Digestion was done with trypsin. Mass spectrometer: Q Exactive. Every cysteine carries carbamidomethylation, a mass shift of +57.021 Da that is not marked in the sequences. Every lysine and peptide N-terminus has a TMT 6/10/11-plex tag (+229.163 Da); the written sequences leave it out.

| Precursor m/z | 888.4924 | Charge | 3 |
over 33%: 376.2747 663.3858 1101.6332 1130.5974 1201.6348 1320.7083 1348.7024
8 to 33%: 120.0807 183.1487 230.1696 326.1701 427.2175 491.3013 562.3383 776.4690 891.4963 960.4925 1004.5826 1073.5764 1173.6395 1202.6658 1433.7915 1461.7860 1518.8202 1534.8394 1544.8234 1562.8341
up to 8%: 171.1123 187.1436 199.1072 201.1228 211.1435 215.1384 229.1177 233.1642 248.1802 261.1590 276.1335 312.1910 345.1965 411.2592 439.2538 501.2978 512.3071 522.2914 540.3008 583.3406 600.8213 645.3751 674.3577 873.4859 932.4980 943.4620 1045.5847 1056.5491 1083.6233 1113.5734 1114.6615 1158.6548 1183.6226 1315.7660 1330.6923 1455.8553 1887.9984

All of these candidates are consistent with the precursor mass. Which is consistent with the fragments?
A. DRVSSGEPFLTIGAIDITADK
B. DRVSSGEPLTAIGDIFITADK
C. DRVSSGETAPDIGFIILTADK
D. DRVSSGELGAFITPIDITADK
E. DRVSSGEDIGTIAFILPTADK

DRVSSGELGAFITPIDITADK, listed as D. How many b and y ions match? 11 for A, 9 for B, 9 for C, 19 for D and 7 for E.

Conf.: 99%
Interpreted peaks: 376.2747 -> y1; 491.3013 -> y2; 562.3383 -> y3; 663.3858 -> y4; 776.4690 -> y5; 891.4963 -> y6; 1004.5826 -> y7; 1101.6332 -> y8; 1315.7660 -> y10; 345.1965 -> b1; 501.2978 -> b2; 960.4925 -> b7; 1073.5764 -> b8; 1130.5974 -> b9; 1201.6348 -> b10; 1348.7024 -> b11; 1461.7860 -> b12; 1562.8341 -> b13; 1887.9984 -> b16; 645.3751 -> y4-H2O; 873.4859 -> y6-H2O; 1083.6233 -> y8-H2O; 583.3406 -> b3-NH3; 943.4620 -> b7-NH3; 1056.5491 -> b8-NH3; 1113.5734 -> b9-NH3; 1183.6226 -> b10-H2O; 1330.6923 -> b11-H2O; 1544.8234 -> b13-H2O; 932.4980 -> a7; 1045.5847 -> a8; 1173.6395 -> a10; 1320.7083 -> a11; 1433.7915 -> a12; 1534.8394 -> a13; 171.1123 -> internal LG; 183.1487 -> internal PI-CO; 187.1436 -> internal IT-CO; 199.1072 -> internal TP; 201.1228 -> internal ID-CO; 211.1435 -> internal PI; 215.1384 -> internal IT; 229.1177 -> internal ID; 233.1642 -> internal FI-CO; 261.1590 -> internal FI; 276.1335 -> internal GAF; 312.1910 -> internal ITP; 326.1701 -> internal PID; 427.2175 -> internal TPID; 439.2538 -> internal PIDI; 540.3008 -> internal PIDIT; 120.0807 -> Imm-F; 230.1696 -> intact tag